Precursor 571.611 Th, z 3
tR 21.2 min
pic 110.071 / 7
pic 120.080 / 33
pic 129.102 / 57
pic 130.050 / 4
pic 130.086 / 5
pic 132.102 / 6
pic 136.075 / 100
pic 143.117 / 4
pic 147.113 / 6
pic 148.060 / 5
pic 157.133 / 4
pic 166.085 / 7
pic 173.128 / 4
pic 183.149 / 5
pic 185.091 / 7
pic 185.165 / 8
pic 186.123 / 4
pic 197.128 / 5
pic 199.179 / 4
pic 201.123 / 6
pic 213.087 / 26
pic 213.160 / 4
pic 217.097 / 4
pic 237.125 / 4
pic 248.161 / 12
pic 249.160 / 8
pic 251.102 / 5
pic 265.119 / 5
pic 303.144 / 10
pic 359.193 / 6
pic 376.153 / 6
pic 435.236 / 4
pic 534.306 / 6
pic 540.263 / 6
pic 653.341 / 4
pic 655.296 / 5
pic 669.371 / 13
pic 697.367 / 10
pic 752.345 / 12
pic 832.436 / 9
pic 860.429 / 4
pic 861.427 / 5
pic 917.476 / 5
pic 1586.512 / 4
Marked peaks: 147.113 = y1+, 248.161 = y2+, 540.263 = y4+, 655.296 = y5+, 752.345 = y6+, 534.306 = b4+, 697.367 = b5+, 860.429 = b6+, 129.102 = y1-H2O+, 130.086 = y1-NH3+, 359.193 = y3-H2O+, 303.144 = b2-NH3+, 669.371 = a5+, 832.436 = a6+, 376.153 = PDY internal, 136.075 = immonium Y
Peptide call: YRLTYYTPDYETK (99%)
Modified residues: none
Chemical formula: C80H113N17O25
Matched intensity: 58%
Backbone bonds with an ion: 8 of 12
Observed mass: 1711.811 Da

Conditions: Organism(s): Medicago x varia. These are peptides measured without any protease digest.